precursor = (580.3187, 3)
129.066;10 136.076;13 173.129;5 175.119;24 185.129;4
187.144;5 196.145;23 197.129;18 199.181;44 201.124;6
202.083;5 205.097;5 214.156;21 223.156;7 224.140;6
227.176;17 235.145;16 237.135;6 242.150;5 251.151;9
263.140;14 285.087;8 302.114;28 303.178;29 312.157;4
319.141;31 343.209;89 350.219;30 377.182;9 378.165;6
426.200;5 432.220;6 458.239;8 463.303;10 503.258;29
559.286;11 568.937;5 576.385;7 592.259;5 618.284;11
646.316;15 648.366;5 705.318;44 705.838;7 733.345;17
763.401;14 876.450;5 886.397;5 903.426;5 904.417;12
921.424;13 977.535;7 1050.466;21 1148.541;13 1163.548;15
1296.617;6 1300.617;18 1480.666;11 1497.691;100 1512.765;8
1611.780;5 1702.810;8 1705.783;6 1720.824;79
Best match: LILVHIESTSSTDPAR
Probability: 99%
Chemical formula: C75H127N21O26
Theoretical neutral mass: 1737.9261 Da
Explained intensity: 35%
Bonds covered: 11 of 15
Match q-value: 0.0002
Neutral mass: 1737.934 Da
Residues whose order the peaks leave open: L3-V4, S8-T9, P14-A15
Annotated peaks: 175.119 y1, 343.209 y3, 458.239 y4, 559.286 y5, 646.316 y6, 733.345 y7, 921.424 y9, 1050.466 y10, 1163.548 y11, 1300.617 y12, 1512.765 y14, 227.176 b2, 576.385 b5, 903.426 y9-18, 904.417 y9-17, 199.181 a2, 350.219 int. LVH, 463.303 int. ILVH

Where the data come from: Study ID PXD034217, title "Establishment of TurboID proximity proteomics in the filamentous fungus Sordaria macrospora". Sampled organism(s): Sordaria macrospora. Proteins were proteolysed with trypsin. Instrument used: Q Exactive HF. The peak lists were processed by MaxQuant, which moves fragments of known charge to their 1+ m/z.